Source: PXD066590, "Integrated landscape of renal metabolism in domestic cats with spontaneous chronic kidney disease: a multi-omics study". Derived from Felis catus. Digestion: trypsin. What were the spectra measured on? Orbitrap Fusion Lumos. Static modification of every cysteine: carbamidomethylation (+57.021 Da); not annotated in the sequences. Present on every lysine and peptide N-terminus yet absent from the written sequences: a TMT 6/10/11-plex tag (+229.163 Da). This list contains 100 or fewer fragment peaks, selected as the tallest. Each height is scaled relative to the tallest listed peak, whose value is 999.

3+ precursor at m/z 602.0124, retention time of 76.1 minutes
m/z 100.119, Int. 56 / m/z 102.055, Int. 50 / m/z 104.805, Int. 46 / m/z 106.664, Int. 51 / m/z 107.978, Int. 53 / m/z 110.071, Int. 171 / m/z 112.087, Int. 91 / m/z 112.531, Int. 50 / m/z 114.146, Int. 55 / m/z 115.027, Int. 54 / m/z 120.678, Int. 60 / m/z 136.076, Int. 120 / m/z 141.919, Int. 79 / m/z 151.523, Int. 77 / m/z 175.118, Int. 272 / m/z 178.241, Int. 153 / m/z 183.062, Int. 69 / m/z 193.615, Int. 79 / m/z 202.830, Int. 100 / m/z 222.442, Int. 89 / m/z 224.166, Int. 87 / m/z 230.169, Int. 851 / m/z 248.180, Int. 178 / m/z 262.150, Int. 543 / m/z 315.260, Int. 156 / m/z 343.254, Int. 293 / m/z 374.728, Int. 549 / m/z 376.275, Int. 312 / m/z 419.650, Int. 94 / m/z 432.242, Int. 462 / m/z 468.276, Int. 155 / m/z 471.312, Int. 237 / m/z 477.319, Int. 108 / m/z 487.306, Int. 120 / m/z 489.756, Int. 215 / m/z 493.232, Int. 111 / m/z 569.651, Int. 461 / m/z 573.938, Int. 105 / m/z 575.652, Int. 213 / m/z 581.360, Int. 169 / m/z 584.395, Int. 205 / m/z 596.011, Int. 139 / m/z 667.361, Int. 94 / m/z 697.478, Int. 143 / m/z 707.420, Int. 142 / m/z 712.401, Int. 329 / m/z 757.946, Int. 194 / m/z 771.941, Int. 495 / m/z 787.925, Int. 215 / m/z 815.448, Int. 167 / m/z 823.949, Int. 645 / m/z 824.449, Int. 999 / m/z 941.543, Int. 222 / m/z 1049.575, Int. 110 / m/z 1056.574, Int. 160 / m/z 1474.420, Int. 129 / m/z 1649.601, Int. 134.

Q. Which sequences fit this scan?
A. LQLLEDDKESR
Estimated confidence: 99%
Alternatives: nothing close

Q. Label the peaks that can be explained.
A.
ion	m/z
whole tag	230.169
y4++	374.728
y2	262.150
b9++	771.941
y5++	432.242
b1	343.254
y1	175.118
b2	471.312
b6	941.543
y6++	489.756
b3	584.395
b7	1056.574
a1	315.260
b4	697.478
b8++	707.420
prec-H2O+++	596.011
y9++	667.361
R-NH3 immonium	112.087
E immonium	102.055